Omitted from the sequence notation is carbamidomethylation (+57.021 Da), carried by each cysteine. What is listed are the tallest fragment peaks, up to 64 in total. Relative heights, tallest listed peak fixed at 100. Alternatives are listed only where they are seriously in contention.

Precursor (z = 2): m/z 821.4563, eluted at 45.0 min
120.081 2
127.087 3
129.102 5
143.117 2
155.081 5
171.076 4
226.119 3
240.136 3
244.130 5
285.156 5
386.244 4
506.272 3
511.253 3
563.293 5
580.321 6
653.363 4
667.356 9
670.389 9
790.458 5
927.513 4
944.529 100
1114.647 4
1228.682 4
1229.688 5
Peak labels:
mz,ion
127.087,PG-CO internal
155.081,PG internal
226.119,b2-H2O
244.130,b2
285.156,GLN internal
506.272,y5-NH3
511.253,b5-NH3
563.293,y6-NH3
580.321,y6
790.458,y8
927.513,y10-NH3
944.529,y10
1114.647,y12
1228.682,y13
1229.688,y13 M+1
Best candidate: KDGLNGLPGPIGPPGPR
Certainty: fairly high
Mods: none
Formula: C73H120N22O21
Calculated monoisotopic mass: 1640.8998 Da
Precursor mass error: -1.1 ppm
Explained intensity: 79%
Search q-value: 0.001
Protein: Collagen alpha-1(I) chain (COL1A1, P02452)
Taxon: Homo sapiens
Peptide ends: one end was not made by the enzyme

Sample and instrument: The biological material was derived from Homo sapiens. Sample details: material: skin, forearm (sun-exposed); extract: insoluble ECM fraction (CNBr digest). Proteins were digested with trypsin. The instrument used was LTQ Orbitrap Velos.